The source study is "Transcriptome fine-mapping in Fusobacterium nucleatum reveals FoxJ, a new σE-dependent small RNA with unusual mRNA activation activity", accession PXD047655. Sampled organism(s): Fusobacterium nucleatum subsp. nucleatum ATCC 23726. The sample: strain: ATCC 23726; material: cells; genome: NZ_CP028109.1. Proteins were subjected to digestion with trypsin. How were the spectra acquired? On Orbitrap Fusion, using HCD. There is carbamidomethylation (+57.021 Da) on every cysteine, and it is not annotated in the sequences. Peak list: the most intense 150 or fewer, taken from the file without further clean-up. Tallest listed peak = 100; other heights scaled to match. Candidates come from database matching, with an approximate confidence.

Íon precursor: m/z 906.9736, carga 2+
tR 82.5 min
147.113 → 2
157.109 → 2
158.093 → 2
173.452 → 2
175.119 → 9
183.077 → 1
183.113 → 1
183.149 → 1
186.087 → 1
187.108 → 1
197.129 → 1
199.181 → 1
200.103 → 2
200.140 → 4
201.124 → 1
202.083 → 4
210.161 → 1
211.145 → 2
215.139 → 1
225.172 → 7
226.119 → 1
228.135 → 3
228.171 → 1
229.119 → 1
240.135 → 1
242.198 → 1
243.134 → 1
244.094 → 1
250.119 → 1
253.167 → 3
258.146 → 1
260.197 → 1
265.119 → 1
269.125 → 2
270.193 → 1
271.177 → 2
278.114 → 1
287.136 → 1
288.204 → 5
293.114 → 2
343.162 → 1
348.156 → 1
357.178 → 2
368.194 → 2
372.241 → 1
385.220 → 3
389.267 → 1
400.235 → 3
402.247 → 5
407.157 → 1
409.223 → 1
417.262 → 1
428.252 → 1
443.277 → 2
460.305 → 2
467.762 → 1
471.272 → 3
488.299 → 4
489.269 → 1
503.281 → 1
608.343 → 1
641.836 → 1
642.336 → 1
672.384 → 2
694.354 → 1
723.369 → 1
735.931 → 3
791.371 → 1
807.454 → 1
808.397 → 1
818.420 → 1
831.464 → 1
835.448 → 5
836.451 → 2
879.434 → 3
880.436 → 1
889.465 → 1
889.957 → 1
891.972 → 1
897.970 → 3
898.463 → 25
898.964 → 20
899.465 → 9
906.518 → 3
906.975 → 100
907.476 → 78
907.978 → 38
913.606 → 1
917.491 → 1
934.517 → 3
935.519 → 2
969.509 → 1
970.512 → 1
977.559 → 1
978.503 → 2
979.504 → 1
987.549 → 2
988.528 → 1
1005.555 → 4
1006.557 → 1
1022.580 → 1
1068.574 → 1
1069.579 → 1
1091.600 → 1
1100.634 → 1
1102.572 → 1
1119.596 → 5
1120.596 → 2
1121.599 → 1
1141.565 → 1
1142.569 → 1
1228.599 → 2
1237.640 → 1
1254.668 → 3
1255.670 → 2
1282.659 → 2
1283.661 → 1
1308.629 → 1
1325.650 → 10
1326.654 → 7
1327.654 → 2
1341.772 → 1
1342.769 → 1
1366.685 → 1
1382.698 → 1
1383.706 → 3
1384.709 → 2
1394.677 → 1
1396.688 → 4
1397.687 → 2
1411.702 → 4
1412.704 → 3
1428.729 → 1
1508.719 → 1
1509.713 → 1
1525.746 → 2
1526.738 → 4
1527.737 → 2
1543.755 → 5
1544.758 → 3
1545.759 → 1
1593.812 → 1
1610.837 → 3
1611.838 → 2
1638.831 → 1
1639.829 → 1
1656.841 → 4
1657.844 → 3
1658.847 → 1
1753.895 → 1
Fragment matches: y(1) +R = 175.119 | y(2) +L = 288.204 | y(3) +N = 402.247 | y(5) +YE = 694.354 | y(6) +N = 808.397 | y(7) +A = 879.434 | y(8) +V = 978.503 | y(9) +Y = 1141.565 | y(10) +S = 1228.599 | y(11) +P = 1325.650 | y(12) +A = 1396.688 | y(13) +F = 1543.755 | y(14) +L = 1656.841 | b(2) +RL = 270.193 | b(3) +F = 417.262 | b(4) +A = 488.299 | b(6) +PS = 672.384 | b(7) +Y = 835.448 | b(8) +V = 934.517 | b(8)(2+) = 467.762 | b(9) +A = 1005.555 | b(9)(2+) = 503.281 | b(10) +N = 1119.596 | b(11) +Y = 1282.659 | b(11)(2+) = 641.836 | b(12) +E = 1411.702 | b(13) +N = 1525.746 | b(14) +L = 1638.831 | y(1)-H2O = 157.109 | y(1)-NH3 = 158.093 | y(2)-NH3 = 271.177 | y(3)-NH3 = 385.220 | y(6)-NH3 = 791.371 | y(11)-NH3 = 1308.629 | y(13)-NH3 = 1526.738 | b(2)-NH3 = 253.167 | b(3)-NH3 = 400.235 | b(4)-NH3 = 471.272 | b(7)-NH3 = 818.420 | b(7)-H2O(2+) = 409.223 | b(8)-NH3 = 917.491 | b(9)-H2O = 987.549 | b(9)-NH3 = 988.528 | b(10)-NH3 = 1102.572 | b(12)-NH3 = 1394.677 | b(13)-NH3 = 1508.719 | a(2) = 242.198 | a(3) = 389.267 | a(4) = 460.305 | a(7) = 807.454 | a(8) = 906.518 | a(9) = 977.559 | a(10) = 1091.600 | a(11) = 1254.668 | a(12) = 1383.706 | a(14) = 1610.837 | p-H2O(2+) = 897.970 | p-NH3(2+) = 898.463 | p(2+) = 906.975 | internal-AN = 186.087 | internal-NL-CO = 200.140 | internal-NL = 228.135 | internal-EN = 244.094 | internal-NY-CO = 250.119 | internal-YE-CO = 265.119 | internal-NY = 278.114 | internal-YE = 293.114 | internal-PSY = 348.156 | internal-ENL = 357.178 | internal-NYE = 407.157 | b(11)(2+)+i = 642.336 | b(7)+i = 836.451 | y(7)+i = 880.436 | p-NH3(2+)+i = 898.964 | p-NH3(2+)+2i = 899.465 | p(2+)+i = 907.476 | p(2+)+2i = 907.978 | b(8)+i = 935.519 | y(8)+i = 979.504 | b(9)+i = 1006.557 | b(10)+i = 1120.596 | b(10)+2i = 1121.599 | y(9)+i = 1142.569 | a(11)+i = 1255.670 | b(11)+i = 1283.661 | y(11)+i = 1326.654 | y(11)+2i = 1327.654 | a(12)+i = 1384.709 | y(12)+i = 1397.687 | b(12)+i = 1412.704 | b(13)-NH3+i = 1509.713 | y(13)-NH3+i = 1527.737 | y(13)+i = 1544.758 | y(13)+2i = 1545.759 | a(14)+i = 1611.838 | b(14)+i = 1639.829 | y(14)+i = 1657.844 | y(14)+2i = 1658.847
Peptide call: RLFAPSYVANYENLR, 0.99
Bonds covered: 14 of 14
From protein: Outer membrane autotransporter barrel domain protein (HMPREF0397_0489, D5RBA4)
Organism: Fusobacterium nucleatum
Neutral mass: 1811.933 Da
Stretches of unproven order: none